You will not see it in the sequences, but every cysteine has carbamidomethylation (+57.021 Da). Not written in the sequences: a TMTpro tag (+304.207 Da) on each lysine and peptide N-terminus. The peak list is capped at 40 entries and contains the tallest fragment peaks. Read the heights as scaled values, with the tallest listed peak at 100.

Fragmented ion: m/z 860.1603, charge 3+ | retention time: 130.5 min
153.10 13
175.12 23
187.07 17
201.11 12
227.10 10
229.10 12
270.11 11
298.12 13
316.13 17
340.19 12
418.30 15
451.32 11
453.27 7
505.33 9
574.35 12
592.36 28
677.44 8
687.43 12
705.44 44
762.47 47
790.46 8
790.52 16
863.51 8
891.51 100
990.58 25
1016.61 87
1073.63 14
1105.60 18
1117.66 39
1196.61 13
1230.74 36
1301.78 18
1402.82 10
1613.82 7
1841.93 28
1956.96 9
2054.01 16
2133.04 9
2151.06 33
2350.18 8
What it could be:
- LSSLGEVDATALTPELLLYIR (confidence 99%)
Modifications: only the fixed ones
Mass error: +0.0 ppm
Intensity explained: 72%
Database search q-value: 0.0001
Protein: Sec1 family domain-containing protein 2 (Scfd2, Q8BTY8)
Residues: 197-217
Neutral mass: 2577.459 Da
Residues the ladder does not order: P14-E15, L17-I20
Fragment ions:
  891.51 b6
  1016.61 y8
  762.47 b5
  705.44 b4
  1117.66 y9
  1230.74 y10
  592.36 b3
  990.58 b7
  175.12 y1
  1301.78 y11
  1105.60 b8
  187.07 GE internal
  790.52 y6
  418.30 b1
  340.19 PEL internal
  687.43 b4-H2O
  574.35 b3-H2O
  227.10 PE internal
  1402.82 y12
  505.33 b2
  677.44 y5
  863.51 a6
  453.27 PELL internal

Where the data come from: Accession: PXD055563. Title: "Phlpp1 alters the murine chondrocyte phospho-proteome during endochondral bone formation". Sample source (organism): Mus musculus. Sample details: material: chondrocytes; extract: total protein (unenriched); fraction: 11. Protease: trypsin. The instrument was Orbitrap Fusion Lumos.